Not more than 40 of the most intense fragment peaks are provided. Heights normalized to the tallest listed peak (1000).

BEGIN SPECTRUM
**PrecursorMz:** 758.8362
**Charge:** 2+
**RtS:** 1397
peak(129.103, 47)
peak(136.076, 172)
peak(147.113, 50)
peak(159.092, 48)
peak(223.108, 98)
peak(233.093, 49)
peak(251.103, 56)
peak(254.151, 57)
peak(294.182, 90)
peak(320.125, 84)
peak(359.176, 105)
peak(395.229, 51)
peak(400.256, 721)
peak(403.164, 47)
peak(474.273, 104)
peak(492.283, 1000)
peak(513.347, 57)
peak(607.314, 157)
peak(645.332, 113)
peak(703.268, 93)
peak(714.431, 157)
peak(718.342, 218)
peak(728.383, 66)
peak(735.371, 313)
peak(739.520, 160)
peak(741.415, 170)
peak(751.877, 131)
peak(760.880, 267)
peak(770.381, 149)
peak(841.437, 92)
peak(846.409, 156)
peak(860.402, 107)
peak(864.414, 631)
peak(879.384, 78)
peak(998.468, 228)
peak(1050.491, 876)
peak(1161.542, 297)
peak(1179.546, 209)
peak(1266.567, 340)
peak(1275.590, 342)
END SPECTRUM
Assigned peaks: 492.283 y(4), 1050.491 y(8), 864.414 y(7), 1266.567 y(10), 735.371 y(6), 718.342 y(6)-17, 136.076 imm(Y), 607.314 y(5), 846.409 y(7)-18, 474.273 y(4)-18, 223.108 a(2), 294.182 y(2), 320.125 b(3)-18, 251.103 b(2), 395.229 y(3), 147.113 y(1), 233.093 b(2)-18, 159.092 imm(W), 403.164 int(SEW), 129.103 y(1)-18
Putative peptide: YSSEWEQDPTFK [0.99]
Mods: none
Chemical formula: C69H93N15O24
Calculated mass: 1515.6518 Da
Mass error: +4.0 ppm
Protein match: 4Fe-4S ferredoxin-type domain-containing protein (PPAR00522_LOCUS357, A0A7S0UQ60)
Protein positions: 50-61
Neutral mass: 1515.658 Da

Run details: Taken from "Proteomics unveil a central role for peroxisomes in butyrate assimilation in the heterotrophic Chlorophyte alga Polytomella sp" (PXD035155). The material is from Polytomella sp. SAG 198.80. Proteolytic enzyme: trypsin. MS/MS acquired on Q Exactive HF.